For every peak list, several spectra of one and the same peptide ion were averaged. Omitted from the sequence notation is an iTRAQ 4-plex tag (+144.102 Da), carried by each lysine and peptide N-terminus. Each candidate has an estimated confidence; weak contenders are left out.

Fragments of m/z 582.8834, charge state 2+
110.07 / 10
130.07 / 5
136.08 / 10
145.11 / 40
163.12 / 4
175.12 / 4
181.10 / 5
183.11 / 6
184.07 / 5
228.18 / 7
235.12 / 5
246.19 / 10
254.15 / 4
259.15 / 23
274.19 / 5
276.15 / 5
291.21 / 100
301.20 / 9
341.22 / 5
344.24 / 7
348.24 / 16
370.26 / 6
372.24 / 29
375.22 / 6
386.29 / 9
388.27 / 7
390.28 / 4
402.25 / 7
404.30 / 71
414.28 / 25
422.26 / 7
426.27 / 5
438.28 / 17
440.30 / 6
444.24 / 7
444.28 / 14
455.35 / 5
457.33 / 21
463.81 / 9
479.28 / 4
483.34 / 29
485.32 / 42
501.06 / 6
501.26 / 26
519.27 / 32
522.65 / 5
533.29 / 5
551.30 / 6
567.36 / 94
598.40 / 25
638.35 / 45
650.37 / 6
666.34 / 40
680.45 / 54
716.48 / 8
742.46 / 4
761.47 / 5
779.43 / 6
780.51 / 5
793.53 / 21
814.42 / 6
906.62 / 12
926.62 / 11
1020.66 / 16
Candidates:
1. NLLIYLK | 65%
2. NIILYIK | 35%
Ion assignments for the leading candidate:
Imm-Y 136.08
whole tag 145.11
b1 259.15
y1-17 274.19
y1 291.21
a2 344.24
b2 372.24
y2-18 386.29
y2 404.30
a3 457.33
b3 485.32
y3 567.36
b4 598.40
y4 680.45
b5 761.47
y5 793.53
y6 906.62

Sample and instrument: Origin (species): Plasmodium falciparum. These are HCD spectra.